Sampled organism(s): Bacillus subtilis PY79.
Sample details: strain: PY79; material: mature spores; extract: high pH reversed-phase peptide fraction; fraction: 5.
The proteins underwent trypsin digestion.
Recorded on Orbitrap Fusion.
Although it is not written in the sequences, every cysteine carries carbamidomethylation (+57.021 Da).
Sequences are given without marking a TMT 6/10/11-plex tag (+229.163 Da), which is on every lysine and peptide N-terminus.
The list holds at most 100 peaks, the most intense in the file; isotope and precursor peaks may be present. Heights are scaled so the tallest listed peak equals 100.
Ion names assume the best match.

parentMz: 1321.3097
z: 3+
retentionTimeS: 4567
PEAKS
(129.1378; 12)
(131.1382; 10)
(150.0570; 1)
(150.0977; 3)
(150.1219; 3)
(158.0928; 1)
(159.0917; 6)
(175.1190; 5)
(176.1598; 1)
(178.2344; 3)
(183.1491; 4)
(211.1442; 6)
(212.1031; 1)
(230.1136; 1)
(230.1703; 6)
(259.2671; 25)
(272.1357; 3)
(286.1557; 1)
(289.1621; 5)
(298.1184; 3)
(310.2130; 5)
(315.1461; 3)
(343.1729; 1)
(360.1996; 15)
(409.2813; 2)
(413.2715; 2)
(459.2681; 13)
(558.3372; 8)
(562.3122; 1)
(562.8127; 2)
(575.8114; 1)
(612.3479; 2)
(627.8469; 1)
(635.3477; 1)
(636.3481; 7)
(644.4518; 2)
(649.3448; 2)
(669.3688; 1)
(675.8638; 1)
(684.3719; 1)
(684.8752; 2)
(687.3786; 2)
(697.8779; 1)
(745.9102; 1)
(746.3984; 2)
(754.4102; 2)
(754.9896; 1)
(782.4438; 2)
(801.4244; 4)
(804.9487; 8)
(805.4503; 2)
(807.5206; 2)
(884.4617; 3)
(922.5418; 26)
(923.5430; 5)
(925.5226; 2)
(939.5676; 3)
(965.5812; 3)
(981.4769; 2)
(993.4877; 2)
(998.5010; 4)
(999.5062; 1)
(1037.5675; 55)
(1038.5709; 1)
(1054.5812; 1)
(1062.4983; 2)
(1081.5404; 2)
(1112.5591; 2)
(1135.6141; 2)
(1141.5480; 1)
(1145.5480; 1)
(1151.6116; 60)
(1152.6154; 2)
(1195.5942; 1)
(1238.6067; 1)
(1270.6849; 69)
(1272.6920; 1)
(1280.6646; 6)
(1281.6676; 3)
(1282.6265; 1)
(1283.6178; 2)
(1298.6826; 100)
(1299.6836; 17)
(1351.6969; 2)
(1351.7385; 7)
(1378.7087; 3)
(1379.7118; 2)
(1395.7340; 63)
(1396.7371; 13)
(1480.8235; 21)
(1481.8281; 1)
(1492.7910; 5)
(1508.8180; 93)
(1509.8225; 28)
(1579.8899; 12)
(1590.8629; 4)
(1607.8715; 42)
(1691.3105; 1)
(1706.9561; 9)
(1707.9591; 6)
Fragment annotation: 175.1190: y1 +R | 289.1621: y2 +N | 360.1996: y3 +A | 459.2681: y4 +V | 558.3372: y5 +V | 687.3786: y6 +E | 801.4244: y7 +N | 1062.4983: y9 +NM[Oxidation] | 644.4518: b2 +GK | 807.5206: b3 +Y | 922.5418: b4 +D | 1037.5675: b5 +D | 1151.6116: b6 +N | 1298.6826: b7 +F | 1395.7340: b8 +P | 1508.8180: b9 +L | 1706.9561: b11 +VV | 158.0928: y1-NH3 | 272.1357: y2-NH3 | 343.1729: y3-NH3 | 669.3688: y6-H2O | 884.4617: y8-CH4SO | 998.5010: y9-CH4SO | 1280.6646: b7-H2O | 1378.7087: b8-NH3 | 745.9102: b9-H2O++ | 746.3984: b9-NH3++ | 1590.8629: b10-NH3 | 1270.6849: a7 | 1480.8235: a9 | 183.1491: internal-PL-CO | 211.1442: internal-PL | 212.1031: internal-QT-H2O | 230.1136: internal-QT | 286.1557: internal-VW | 310.2130: internal-PLV | 315.1461: internal-WQ | 409.2813: internal-PLVV | 159.0917: immonium W | 230.1703: cleaved tag | 129.1378: reporter ion | 131.1382: reporter ion | 923.5430: b4 isotope | 999.5062: y9-CH4SO isotope | 1038.5709: b5 isotope | 1152.6154: b6 isotope | 1281.6676: b7-H2O isotope | 1299.6836: b7 isotope | 1379.7118: b8-NH3 isotope | 1396.7371: b8 isotope | 1481.8281: a9 isotope | 1509.8225: b9 isotope | 1707.9591: b11 isotope
Possible peptides:
1. GKYDDNFPLVVWQTGSGTQSNM[Oxidation]NM[Oxidation]NEVVANR	very high
Modified residues: oxidation on M22 and oxidation on M24
Elemental formula: C164[13C]8H267N45[15N]2O56S2
Theoretical neutral mass: 3960.9140 Da
Error: -1.7 ppm
Intensity explained: 80%
Observed mass: 3960.907 Da
Order taken from the database: G1-K2, W12-M22, N23-M24